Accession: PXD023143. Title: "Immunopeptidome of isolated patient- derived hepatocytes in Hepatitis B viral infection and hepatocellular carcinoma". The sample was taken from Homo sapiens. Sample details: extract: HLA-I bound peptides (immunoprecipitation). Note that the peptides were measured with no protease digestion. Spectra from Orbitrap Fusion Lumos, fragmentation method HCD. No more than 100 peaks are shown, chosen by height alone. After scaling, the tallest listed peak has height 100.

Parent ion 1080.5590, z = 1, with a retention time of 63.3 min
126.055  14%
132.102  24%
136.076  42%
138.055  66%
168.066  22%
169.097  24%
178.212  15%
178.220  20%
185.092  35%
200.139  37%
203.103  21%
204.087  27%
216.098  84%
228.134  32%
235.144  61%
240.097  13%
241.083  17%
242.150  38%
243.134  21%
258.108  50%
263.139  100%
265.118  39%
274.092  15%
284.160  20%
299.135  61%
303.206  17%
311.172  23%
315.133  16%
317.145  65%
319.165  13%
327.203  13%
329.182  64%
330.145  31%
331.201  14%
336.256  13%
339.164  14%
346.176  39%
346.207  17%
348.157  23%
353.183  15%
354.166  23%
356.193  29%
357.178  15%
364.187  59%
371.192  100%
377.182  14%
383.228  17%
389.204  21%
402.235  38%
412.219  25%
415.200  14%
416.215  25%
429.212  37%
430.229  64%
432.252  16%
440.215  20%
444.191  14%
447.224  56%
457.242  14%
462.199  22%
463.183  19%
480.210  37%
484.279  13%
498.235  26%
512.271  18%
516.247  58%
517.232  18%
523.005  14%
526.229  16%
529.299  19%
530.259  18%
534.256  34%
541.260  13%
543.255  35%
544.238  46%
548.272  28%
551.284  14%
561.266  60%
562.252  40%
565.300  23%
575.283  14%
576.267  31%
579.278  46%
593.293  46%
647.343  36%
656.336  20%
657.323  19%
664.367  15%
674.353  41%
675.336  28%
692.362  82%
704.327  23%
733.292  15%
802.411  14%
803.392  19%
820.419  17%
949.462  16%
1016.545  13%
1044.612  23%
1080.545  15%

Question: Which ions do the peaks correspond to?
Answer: y1 +L = 132.10; y3 +QE = 389.20; b2 +VY = 263.14; b3 +T = 364.19; b5 +TN = 579.28; b6 +I = 692.36; b7 +Q = 820.42; b8 +E = 949.46; y2-18 = 243.13; y3-18 = 371.19; y4-18 = 484.28; b4-18 = 447.22; b5-18 = 561.27; b5-17 = 562.25; b6-18 = 674.35; b6-17 = 675.34; b7-18 = 802.41; b7-17 = 803.39; a2 = 235.14; a5 = 551.28; a6 = 664.37; TTN-18 internal = 299.14; TNI-18 internal = 311.17; TTN internal = 317.15; TNI internal = 329.18; NIQ internal = 356.19; TTNI internal = 430.23; TNIQ internal = 457.24; YTTN internal = 480.21; imm. Y = 136.08

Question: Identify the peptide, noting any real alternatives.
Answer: VYTTNIQEL (very high)

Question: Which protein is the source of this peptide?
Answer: Leupaxin (LPXN, O60711), residues 61 to 69.

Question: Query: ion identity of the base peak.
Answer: The signal at m/z 263.139 corresponds to b2, namely the first 2 residues (VY), charge 1+.

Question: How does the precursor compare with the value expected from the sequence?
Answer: The calculated m/z comes out at 1080.5572, for an error of +1.7 ppm.